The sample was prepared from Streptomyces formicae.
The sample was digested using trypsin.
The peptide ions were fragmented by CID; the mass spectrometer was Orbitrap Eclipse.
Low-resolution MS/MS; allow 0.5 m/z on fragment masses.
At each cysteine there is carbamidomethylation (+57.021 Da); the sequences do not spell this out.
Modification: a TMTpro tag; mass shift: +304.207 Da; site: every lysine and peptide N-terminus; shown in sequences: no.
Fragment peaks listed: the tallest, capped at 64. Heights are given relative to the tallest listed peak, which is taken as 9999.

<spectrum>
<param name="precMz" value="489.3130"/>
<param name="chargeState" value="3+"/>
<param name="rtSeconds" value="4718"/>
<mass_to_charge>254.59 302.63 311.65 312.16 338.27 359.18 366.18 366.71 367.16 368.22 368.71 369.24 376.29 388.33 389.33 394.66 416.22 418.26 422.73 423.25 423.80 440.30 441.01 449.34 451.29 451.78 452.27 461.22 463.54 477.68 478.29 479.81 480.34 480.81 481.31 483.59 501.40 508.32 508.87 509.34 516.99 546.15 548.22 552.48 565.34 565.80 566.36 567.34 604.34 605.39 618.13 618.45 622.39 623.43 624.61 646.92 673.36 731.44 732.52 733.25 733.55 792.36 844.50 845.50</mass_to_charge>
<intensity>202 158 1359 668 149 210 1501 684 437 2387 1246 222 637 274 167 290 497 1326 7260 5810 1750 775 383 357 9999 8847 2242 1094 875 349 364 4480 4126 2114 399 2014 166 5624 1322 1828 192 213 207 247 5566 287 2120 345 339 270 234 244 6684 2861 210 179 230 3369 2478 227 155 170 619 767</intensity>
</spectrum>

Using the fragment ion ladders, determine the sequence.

The precursor's neutral mass is 1464.917 Da, given m/z 489.3130 and charge 3+.

y ions: C-terminus first, starting mass water plus a proton (19.018):
y1 451.29: +432.27 = K(+304.21)
y2 508.32: +57.03 = G
y3 565.34: +57.02 = G
y4 622.39: +57.05 = G
End of the y ladder to MH+: 843.53 = an unresolved gap

Take a proton (1.007) as the start and read the b series from the N-terminus:
b ion 618.45: +617.44 = an unresolved gap
b ion 731.44: +112.99 = L/I
b ion 844.50: +113.06 = L/I

These singly charged ions give only part of the sequence: (617.44 Da)LLGGGK. I and L are not distinguished.

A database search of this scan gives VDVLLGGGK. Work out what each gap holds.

617.44 Da is [TMTpro]-VDV, whose residues add up to 617.371.
Its calculated mass is 1464.916 Da, and the precursor gives 1464.917.

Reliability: firm
Annotated peaks:
| m/z | ion |
|---|---|
| 311.65 | y(4)++ |
| 366.18 | b(4)++ |
| 368.22 | y(5)++ |
| 376.29 | a(1) |
| 422.73 | b(5)++ |
| 451.29 | y(1) |
| 451.78 | b(6)++ |
| 479.81 | b(7)++ |
| 483.59 | prec-H2O+++ |
| 508.32 | y(2) |
| 565.34 | y(3) |
| 618.45 | b(3) |
| 622.39 | y(4) |
| 623.43 | y(4) 13C |
| 731.44 | b(4) |
| 844.50 | b(5) |